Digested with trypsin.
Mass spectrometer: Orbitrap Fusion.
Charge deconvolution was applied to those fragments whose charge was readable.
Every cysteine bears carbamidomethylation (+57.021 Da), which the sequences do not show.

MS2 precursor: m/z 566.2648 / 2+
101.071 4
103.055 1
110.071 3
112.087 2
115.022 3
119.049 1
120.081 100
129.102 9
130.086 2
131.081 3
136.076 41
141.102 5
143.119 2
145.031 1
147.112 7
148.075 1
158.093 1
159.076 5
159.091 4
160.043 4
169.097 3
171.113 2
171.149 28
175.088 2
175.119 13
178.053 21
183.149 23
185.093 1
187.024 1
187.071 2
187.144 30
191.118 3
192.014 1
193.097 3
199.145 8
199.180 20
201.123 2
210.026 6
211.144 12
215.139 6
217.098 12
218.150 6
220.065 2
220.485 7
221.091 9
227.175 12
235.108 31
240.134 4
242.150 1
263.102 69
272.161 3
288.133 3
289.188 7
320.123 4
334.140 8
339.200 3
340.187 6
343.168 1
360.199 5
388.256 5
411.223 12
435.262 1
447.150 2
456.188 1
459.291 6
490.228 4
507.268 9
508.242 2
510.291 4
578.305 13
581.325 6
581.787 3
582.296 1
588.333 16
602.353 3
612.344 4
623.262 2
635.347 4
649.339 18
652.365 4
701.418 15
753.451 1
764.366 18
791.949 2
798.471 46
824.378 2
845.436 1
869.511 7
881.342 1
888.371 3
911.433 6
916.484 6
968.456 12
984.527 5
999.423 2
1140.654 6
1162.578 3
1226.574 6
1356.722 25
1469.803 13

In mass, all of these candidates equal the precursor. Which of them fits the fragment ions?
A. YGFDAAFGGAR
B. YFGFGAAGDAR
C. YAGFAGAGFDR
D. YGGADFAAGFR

Answer: A, YGFDAAFGGAR. How many b and y ions match? 9 for A, 3 for B, 3 for C and 4 for D.

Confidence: very high, 99%
Peaks accounted for:
immonium R-NH3 112.087
immonium F 120.081
immonium Y 136.076
y1-NH3 158.093
y1 175.119
a2 193.097
b2 221.091
int. GFD 320.123
int. FDA 334.140
y4-NH3 343.168
y4 360.199
y5 507.268
y6 578.305
y7 649.339
y8 764.366
y9 911.433
y10 968.456